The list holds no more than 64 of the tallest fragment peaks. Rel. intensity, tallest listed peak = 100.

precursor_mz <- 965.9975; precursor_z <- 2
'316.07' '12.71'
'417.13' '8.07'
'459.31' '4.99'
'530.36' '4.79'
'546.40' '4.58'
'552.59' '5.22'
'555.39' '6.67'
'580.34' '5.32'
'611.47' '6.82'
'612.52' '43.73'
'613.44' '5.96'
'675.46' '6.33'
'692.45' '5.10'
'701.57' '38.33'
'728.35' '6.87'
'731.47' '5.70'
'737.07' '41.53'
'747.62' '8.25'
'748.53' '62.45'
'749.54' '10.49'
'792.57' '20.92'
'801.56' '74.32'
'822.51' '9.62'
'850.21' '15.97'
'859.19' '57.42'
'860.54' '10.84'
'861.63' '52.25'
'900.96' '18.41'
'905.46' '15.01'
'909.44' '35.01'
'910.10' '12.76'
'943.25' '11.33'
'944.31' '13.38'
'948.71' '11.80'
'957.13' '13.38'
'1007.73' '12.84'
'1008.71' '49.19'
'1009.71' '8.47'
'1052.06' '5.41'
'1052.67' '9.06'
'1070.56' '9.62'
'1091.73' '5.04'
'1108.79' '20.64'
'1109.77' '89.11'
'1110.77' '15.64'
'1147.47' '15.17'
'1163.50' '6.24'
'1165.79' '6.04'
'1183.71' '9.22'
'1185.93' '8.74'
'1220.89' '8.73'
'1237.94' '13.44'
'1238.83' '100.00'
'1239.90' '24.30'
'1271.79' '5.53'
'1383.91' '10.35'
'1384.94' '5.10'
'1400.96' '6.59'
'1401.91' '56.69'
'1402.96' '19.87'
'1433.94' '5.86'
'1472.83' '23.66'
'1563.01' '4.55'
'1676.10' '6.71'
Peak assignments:
612.52  y5
748.53  y6
861.63  y7
1008.71  y8
1109.77  y9
555.39  y9++
1238.83  y10
1401.91  y11
701.57  y11++
1472.83  y12
737.07  y12++
801.56  y13++
859.19  y14++
909.44  y15++
459.31  b4
530.36  b5
822.51  b7
1070.56  b9
1183.71  b10
1433.94  b12
1563.01  b13
1676.10  b14
731.47  y6-NH3
1091.73  y9-H2O
546.40  y9-H2O++
1383.91  y11-H2O
692.45  y11-H2O++
792.57  y13-H2O++
850.21  y14-H2O++
675.46  b6-H2O
905.46  b8-H2O
1052.67  b9-H2O
1165.79  b10-H2O
957.13  precursor-H2O++
613.44  y5 13C
749.54  y6 13C
1009.71  y8 13C
1110.77  y9 13C
1239.90  y10 13C
1384.94  y11-H2O 13C
1402.96  y11 13C
Matches:
* ITDEAYETFLK[+8.0142]NEIAR[+10.0083] | 0.99
Chemical formula: C73[13C]12H133N15[15N]6O29
Monoisotopic mass: 1929.9803 Da
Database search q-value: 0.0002
Protein's organism: Staphylococcus aureus
Order not fixed by the main ion series: A15-R16

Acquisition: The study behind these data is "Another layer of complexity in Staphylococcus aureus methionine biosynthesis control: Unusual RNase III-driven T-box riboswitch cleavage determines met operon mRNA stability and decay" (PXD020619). The sample material stems from Staphylococcus aureus subsp. aureus str. Newman. Conditions of this sample: strain: Newman; material: cells; medium: chemically defined medium without methionine; treatment: methionine addition after methionine deprivation; dose: 10 mM methionine. The proteins had been digested by trypsin. MS2 resolution: low (0.5 m/z tolerance).